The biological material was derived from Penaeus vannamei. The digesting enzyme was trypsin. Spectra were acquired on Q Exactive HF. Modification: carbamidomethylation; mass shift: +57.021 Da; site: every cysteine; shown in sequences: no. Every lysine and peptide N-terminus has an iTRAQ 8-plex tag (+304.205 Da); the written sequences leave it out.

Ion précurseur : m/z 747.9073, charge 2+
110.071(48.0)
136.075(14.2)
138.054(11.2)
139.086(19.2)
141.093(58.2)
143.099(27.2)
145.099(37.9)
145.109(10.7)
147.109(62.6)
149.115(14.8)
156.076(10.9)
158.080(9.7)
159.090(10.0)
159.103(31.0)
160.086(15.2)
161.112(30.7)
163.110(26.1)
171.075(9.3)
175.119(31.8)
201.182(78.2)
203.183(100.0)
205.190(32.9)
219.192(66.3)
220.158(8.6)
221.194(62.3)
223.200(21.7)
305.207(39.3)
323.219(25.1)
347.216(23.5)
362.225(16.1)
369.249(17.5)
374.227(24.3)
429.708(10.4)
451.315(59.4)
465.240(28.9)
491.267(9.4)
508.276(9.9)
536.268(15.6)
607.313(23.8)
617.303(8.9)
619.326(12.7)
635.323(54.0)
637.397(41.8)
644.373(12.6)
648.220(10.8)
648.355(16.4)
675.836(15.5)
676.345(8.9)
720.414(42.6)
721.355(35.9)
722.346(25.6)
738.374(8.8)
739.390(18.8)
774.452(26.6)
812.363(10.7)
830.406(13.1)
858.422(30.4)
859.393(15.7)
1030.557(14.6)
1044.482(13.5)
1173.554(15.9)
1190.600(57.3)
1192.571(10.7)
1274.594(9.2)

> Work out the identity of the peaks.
{"immonium H": 110.071, "immonium W": 159.090, "b5++": 429.708, "y1": 451.315, "b1": 465.240, "a2": 508.276, "b2": 536.268, "b3": 607.313, "y2": 637.397, "b4": 721.355, "p-NH3++": 739.390, "y3": 774.452, "b5": 858.422, "y6": 1030.557, "b6": 1044.482}

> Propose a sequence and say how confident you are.
CAANHWK
Est. probability: 0.95

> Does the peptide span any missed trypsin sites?
Missed sites: 0.